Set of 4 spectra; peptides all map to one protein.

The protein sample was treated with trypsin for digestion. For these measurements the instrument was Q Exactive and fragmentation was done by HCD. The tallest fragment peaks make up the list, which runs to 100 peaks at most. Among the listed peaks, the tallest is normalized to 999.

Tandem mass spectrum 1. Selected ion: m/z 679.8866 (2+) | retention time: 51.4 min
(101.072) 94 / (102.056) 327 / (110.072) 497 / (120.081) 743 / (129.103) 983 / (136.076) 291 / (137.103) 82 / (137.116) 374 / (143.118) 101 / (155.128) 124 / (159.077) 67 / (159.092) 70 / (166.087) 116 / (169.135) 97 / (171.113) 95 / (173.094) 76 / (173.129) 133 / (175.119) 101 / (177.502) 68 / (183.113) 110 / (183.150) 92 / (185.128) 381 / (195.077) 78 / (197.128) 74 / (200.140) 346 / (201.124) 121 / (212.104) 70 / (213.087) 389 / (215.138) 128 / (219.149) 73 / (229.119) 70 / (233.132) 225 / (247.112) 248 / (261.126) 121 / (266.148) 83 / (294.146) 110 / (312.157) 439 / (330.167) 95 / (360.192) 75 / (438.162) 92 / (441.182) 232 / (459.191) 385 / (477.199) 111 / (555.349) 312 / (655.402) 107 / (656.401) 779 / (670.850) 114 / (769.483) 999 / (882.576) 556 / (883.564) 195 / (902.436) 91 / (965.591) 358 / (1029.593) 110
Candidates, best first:
#1 ETVM(+15.99)IITGTLVR(+10.01) (secure, 99%)
Peak labels: 102.056 -> a1 | 159.077 -> int. TG | 173.129 -> int. TV-CO | 183.113 -> int. TV-H2O | 185.128 -> y1 | 197.128 -> int. IT-H2O | 201.124 -> int. TV | 213.087 -> b2-H2O | 215.138 -> int. IT | 233.132 -> int. M(+15.99)I-CO | 247.112 -> int. VM(+15.99) | 261.126 -> int. M(+15.99)I | 312.157 -> b3-H2O | 330.167 -> b3 | 459.191 -> b4-H2O | 477.199 -> b4 | 555.349 -> y5 | 656.401 -> y6 | 769.483 -> y7 | 882.576 -> y8 | 1029.593 -> y9

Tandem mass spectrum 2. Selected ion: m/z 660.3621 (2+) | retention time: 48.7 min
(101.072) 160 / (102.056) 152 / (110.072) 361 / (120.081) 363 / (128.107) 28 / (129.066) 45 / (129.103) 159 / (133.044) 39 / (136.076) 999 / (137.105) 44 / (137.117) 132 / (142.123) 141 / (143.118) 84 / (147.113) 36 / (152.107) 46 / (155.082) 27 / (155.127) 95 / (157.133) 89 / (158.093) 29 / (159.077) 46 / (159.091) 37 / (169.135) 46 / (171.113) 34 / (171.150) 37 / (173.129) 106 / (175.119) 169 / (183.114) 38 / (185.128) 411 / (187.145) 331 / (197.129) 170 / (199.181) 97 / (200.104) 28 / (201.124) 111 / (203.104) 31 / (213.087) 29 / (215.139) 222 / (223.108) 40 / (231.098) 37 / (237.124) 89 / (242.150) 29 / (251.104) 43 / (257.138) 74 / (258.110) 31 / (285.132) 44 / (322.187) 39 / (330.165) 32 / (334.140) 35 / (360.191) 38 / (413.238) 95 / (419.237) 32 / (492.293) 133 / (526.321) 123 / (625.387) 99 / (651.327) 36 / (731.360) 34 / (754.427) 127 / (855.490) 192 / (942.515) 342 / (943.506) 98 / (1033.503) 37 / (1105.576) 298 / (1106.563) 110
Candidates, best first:
#1 LTYSTEVLLDR(+10.01) (secure, 99%)
Peak labels: 102.056 -> immonium E | 136.076 -> immonium Y | 185.128 -> y1 | 187.145 -> a2 | 197.129 -> b2-H2O | 203.104 -> int. TE-CO | 213.087 -> int. TE-H2O | 215.139 -> b2 | 223.108 -> int. YS-CO | 231.098 -> int. TE | 251.104 -> int. YS | 330.165 -> int. TEV | 360.191 -> b3-H2O | 413.238 -> y3 | 419.237 -> y7-H2O++ | 526.321 -> y4 | 625.387 -> y5 | 754.427 -> y6 | 855.490 -> y7 | 942.515 -> y8 | 1105.576 -> y9

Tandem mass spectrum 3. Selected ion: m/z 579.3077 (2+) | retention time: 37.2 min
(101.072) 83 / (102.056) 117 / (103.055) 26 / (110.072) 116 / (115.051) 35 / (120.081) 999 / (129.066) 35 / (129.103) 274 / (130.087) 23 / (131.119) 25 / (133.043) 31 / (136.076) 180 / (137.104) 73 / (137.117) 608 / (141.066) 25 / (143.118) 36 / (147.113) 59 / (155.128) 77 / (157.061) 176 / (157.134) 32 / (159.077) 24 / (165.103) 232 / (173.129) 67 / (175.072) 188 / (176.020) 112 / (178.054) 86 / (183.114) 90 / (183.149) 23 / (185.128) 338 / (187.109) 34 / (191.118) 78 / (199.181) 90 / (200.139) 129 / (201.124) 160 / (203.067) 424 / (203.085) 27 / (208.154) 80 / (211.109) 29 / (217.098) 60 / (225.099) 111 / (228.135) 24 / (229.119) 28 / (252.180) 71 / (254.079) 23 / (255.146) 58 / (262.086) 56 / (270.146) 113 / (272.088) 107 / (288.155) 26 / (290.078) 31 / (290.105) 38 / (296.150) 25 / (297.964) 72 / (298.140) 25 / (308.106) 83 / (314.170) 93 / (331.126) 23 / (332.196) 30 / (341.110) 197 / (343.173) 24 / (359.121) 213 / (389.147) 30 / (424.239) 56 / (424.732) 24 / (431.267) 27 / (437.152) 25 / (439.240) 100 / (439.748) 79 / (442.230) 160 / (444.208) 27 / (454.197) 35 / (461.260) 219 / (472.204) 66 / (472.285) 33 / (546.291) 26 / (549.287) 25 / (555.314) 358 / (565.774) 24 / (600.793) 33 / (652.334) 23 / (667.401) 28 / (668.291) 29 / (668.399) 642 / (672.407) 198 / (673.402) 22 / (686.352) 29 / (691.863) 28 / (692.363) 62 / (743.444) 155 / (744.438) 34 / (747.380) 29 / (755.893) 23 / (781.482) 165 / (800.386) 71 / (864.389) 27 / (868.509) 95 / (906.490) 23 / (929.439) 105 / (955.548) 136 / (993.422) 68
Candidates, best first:
#1 SDSSIILQER(+10.01) (secure, 99%)
Peak labels: 101.072 -> immonium Q | 102.056 -> immonium E | 175.072 -> a2 | 185.128 -> y1 | 203.067 -> b2 | 270.146 -> int. SSI-H2O | 272.088 -> b3-H2O | 288.155 -> int. SSI | 314.170 -> y2 | 359.121 -> b4-H2O | 442.230 -> y3 | 472.204 -> b5-H2O | 555.314 -> y4 | 668.399 -> y5 | 781.482 -> y6 | 868.509 -> y7 | 955.548 -> y8

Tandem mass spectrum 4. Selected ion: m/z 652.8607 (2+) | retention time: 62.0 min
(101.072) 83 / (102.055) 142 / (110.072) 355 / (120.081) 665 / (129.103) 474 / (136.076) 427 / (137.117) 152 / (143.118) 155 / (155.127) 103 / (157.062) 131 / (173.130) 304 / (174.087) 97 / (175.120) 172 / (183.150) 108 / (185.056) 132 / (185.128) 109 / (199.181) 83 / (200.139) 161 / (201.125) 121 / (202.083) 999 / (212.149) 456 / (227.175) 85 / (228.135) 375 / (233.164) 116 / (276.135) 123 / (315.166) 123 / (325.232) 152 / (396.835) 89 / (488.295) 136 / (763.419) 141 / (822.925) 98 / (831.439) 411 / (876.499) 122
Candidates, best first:
#1 SNLNIFQYIGK(+8.01) (secure, 99%)
Peak labels: 101.072 -> immonium Q | 120.081 -> immonium F | 136.076 -> immonium Y | 137.117 -> y1-H2O | 155.127 -> y1 | 174.087 -> a2 | 185.056 -> b2-NH3 | 200.139 -> int. NL-CO | 202.083 -> b2 | 212.149 -> y2 | 228.135 -> int. NL | 276.135 -> int. FQ | 315.166 -> b3 | 325.232 -> y3 | 488.295 -> y4 | 763.419 -> y6 | 876.499 -> y7

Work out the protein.
Microsomal triglyceride transfer protein large subunit (MTTP, P55157, Homo sapiens).

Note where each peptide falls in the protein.
LTYSTEVLLDR (36-46), SDSSIILQER (383-392), ETVMIITGTLVR (426-437), SNLNIFQYIGK (646-656).

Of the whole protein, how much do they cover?
Out of 894 residues, 44; that is 5%.